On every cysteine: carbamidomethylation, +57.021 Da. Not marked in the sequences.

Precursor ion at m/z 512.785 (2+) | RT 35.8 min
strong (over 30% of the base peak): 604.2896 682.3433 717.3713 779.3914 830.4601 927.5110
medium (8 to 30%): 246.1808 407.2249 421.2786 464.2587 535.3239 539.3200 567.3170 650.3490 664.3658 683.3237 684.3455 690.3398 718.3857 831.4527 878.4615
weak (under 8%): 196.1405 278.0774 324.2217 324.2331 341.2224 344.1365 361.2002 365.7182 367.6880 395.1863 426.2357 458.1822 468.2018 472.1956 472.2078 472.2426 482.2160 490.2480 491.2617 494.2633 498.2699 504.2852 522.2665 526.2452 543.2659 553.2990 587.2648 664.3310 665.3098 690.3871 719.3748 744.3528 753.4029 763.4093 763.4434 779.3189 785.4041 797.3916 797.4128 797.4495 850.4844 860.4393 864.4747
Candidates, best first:
1) PPLINEDVK (confidence 99%)
Molecular formula: C46H77N11O15
Bond coverage: 8 of 8
Source protein: Dolichyl-diphosphooligosaccharide--protein glycosyltransferase subunit 1 (RPN1, P04843)
Location: 29-37
Organism: Homo sapiens
Measured neutral mass: 1023.555 Da
Specificity: one end was not made by the enzyme
Residues the ladder does not order: none
Interpreted peaks: 246.1808 y2 +VK, 490.2480 y4 +ED, 604.2896 y5 +N, 717.3713 y6 +I, 830.4601 y7 +L, 927.5110 y8 +P, 464.2587 y8^2+, 421.2786 b4, 535.3239 b5 +N, 664.3658 b6 +E, 779.3914 b7 +D, 878.4615 b8 +V, 472.2426 y4-18, 587.2648 y5-17, 407.2249 y7-17^2+, 860.4393 b8-18, 682.3433 int. PLINED

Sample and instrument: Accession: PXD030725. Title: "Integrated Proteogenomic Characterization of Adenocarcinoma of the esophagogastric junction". The sample was obtained from Homo sapiens. Sample conditions: material: esophagogastric junction tissue. The digestion used trypsin. The mass spectrometer used for acquisition was autoflex.